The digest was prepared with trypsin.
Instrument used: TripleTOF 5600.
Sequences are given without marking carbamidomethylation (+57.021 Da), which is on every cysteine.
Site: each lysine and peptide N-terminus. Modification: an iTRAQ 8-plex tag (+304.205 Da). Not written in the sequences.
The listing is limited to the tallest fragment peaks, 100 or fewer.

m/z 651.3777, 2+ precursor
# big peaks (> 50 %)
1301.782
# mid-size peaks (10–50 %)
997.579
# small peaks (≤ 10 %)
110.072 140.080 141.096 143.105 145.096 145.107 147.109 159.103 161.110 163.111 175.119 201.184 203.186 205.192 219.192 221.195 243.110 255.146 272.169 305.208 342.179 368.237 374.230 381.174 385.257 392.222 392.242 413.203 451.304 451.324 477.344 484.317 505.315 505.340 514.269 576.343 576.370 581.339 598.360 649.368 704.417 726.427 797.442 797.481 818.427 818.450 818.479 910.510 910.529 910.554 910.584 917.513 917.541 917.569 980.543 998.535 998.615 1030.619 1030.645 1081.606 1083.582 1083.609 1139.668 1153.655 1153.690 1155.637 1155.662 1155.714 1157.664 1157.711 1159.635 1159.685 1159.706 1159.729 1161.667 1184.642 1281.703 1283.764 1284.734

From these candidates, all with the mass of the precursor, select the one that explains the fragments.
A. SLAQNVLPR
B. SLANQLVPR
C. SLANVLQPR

Choice A (SLAQNVLPR). Matched b and y ions by option: 13 for A, 9 for B and 7 for C.

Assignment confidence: 99%
Fragment annotation: 175.119 y1, 255.146 y2-NH3, 272.169 y2, 385.257 y3, 392.242 b1, 484.317 y4, 576.370 b3, 581.339 y5-NH3, 598.360 y5, 704.417 b4, 726.427 y6, 818.479 b5, 910.554 y8, 917.541 b6, 1030.619 b7, 1301.782 prec